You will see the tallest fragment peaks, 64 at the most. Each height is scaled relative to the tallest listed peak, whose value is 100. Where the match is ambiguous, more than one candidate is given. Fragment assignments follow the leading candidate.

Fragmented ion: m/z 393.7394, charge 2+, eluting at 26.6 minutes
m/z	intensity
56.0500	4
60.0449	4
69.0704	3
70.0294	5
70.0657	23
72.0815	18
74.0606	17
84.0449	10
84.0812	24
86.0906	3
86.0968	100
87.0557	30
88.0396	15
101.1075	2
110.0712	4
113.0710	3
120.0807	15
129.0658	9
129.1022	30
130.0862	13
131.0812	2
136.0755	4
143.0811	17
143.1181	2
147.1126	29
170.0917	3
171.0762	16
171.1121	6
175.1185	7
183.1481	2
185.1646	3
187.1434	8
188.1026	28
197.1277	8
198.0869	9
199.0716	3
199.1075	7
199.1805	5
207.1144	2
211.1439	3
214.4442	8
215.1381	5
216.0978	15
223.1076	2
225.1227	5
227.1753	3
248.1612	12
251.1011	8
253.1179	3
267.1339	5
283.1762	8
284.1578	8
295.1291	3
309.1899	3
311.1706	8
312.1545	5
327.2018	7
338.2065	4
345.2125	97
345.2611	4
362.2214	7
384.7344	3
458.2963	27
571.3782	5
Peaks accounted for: 147.11 = y1; 248.16 = y2; 345.21 = y3; 458.30 = y4; 571.38 = y5; 216.10 = b2; 129.10 = y1-H2O; 130.09 = y1-NH3; 327.20 = y3-H2O; 198.09 = b2-H2O; 199.07 = b2-NH3; 311.17 = b3-H2O; 312.15 = b3-NH3; 87.06 = a1; 188.10 = a2; 384.73 = precursor-H2O^2; 171.11 = internal PT-CO; 183.15 = internal IP-CO; 187.14 = internal TI-CO; 197.13 = internal TI-H2O; 199.11 = internal PT; 199.18 = internal II-CO; 211.14 = internal IP; 215.14 = internal TI; 227.18 = internal II; 70.07 = imm(P); 74.06 = imm(T); 84.08 = imm(K-NH3); 86.10 = imm(L/I); 101.11 = imm(K)
Interpretation: NTIIPTK
Confidence: fairly confident, 95%
Alternatives: none in contention
Modifications: none
Formula: C35H63N9O11
Theoretical neutral mass: 785.4647 Da
Precursor mass error: -0.6 ppm
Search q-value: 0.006
Precursor neutral mass: 785.464 Da

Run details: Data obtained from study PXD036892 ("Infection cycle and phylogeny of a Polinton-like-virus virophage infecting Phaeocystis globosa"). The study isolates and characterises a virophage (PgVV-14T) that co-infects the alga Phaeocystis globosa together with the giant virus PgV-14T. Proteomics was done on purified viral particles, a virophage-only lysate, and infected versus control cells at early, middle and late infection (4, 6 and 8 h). Recorded for this sample: method: Q Exactive HF. Proteins were proteolysed with trypsin. Tandem mass spectra were obtained by HCD.